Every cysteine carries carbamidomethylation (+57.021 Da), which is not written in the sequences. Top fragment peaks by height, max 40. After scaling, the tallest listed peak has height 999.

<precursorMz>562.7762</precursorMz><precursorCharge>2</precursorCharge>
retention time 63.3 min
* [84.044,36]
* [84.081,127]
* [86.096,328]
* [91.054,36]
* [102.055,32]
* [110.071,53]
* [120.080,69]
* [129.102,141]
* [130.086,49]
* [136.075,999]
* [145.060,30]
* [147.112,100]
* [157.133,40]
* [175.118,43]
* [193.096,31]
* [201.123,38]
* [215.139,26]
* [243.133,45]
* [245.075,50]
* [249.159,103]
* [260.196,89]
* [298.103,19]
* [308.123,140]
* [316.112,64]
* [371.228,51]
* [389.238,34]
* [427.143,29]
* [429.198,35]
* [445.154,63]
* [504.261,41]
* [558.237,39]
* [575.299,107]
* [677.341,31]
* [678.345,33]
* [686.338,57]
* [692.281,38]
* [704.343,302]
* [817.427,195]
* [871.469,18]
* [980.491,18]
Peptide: SGYIEADELK
Estimated probability: 99%
Molecular formula: C49H77N11O19 | Calculated monoisotopic mass: 1123.5397 Da | Mass error: -1.7 ppm | Source protein: Calretinin,Secretagogin,Calbindin,Calbindin-32 (MEDL_10893, A0A8S3QH27) | Location: 139-148 | Measured neutral mass: 1123.538 Da
Labelled peaks:
- 136.075: Imm-Y
- 86.096: Imm-L/I
- 704.343: y(6)
- 817.427: y(7)
- 129.102: y(1)-H2O
- 308.123: b(3)
- 84.081: Imm-K-NH3
- 575.299: y(5)
- 147.112: y(1)
- 260.196: y(2)
- 316.112: internal EAD
- 445.154: internal EADE
- 686.338: y(6)-H2O
- 371.228: y(3)-H2O
- 245.075: internal DE
- 130.086: y(1)-NH3
- 243.133: internal IE
- 504.261: y(4)
- 84.044: Imm-E-H2O
- 429.198: internal IEAD
- 389.238: y(3)
- 102.055: Imm-E
- 145.060: b(2)
- 215.139: internal IE-CO
- 298.103: internal EAD-H2O
- 980.491: y(8)

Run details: The sample analysed here came from Mytilus edulis. Recorded for this sample: material: digestive gland mitochondria; extract: phosphoprotein enrichment; treatment: normoxic control. Protease: trypsin. Instrument for these spectra: Q Exactive.